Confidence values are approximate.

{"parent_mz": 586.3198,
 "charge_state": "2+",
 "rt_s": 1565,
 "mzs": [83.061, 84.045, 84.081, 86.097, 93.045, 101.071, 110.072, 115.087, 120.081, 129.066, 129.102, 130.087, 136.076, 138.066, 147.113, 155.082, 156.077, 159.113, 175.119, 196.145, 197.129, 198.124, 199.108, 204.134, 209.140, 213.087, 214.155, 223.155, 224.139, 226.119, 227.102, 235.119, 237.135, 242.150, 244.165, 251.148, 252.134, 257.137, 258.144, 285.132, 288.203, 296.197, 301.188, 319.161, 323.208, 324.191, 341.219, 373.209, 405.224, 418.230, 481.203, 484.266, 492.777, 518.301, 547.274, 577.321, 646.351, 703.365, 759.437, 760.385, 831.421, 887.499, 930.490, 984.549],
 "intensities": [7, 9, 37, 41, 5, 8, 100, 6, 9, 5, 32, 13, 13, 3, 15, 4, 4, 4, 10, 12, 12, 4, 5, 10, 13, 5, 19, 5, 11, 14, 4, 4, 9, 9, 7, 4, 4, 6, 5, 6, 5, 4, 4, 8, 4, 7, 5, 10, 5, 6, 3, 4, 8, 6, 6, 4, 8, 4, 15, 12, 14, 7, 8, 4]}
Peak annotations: 147.11 [y1 +K], 204.13 [y2 +G], 319.16 [y3 +D], 418.23 [y4 +V], 547.27 [y5 +E], 703.37 [y7 +GV], 760.39 [y8 +G], 831.42 [y9 +A], 930.49 [y10 +V], 242.15 [b2 +QL], 341.22 [b3 +V], 129.10 [y1-H2O], 130.09 [y1-NH3], 224.14 [b2-H2O], 323.21 [b3-H2O], 324.19 [b3-NH3], 101.07 [a1], 214.16 [a2], 84.05 [E-H2O immonium], 84.08 [K-NH3 immonium], 86.10 [L/I immonium]
Top candidate: QLVAGGVEVDGK
Conf.: 99%
Modified residues: none
Elemental formula: C50H86N14O18
Monoisotopic mass: 1170.6245 Da
Mass error: +0.5 ppm
Intensity explained: 42%
Taxon: Trichuris suis
Measured neutral mass: 1170.625 Da
Residues whose order the peaks leave open: Q1-L2, G6-V7

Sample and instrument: The analysed material came from Trichuris suis. The digesting enzyme was trypsin. For these measurements the instrument was Q Exactive.